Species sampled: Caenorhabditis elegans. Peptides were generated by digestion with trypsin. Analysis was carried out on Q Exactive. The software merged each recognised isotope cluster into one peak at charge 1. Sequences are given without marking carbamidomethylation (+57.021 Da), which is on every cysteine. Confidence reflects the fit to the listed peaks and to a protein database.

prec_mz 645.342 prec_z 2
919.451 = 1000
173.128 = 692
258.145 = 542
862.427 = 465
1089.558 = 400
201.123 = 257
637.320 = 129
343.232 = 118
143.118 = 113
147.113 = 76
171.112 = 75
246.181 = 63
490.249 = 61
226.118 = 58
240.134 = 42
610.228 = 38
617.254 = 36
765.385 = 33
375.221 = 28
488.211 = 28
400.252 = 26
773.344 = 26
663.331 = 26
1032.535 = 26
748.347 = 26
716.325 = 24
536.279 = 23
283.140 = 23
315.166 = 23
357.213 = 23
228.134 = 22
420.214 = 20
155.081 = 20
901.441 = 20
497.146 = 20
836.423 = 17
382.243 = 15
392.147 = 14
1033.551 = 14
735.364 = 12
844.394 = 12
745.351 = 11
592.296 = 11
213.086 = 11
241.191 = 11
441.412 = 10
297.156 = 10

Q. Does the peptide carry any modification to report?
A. Negative.

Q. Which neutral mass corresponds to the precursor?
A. Taking the proton mass 1.00728 off the m/z and then multiplying by 2 gives 1288.669 Da.

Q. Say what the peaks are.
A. 147.11 = y1 | 246.18 = y2 | 375.22 = y3 | 490.25 = y4 | 637.32 = y5 | 862.43 = y7 | 919.45 = y8 | 1032.54 = y9 | 1089.56 = y10 | 201.12 = b2 | 258.15 = b3 | 357.21 = y3-H2O | 748.35 = y6-NH3 | 901.44 = y8-H2O | 536.28 = y10-H2O^2 | 240.13 = b3-H2O | 173.13 = a2 | 143.12 = int(LG-CO) | 155.08 = int(GP) | 171.11 = int(LG) | 226.12 = int(PQ) | 228.13 = int(GLG) | 283.14 = int(GPQ) | 392.15 = int(FDE) | 488.21 = int(PQFD) | 617.25 = int(PQFDE) | 716.33 = int(PQFDEV)

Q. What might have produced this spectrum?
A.
1. SLGLGPQFDEVK [99%]

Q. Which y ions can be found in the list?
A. y1, y2, y3, y4, y5, y7, y8, y9 and y10.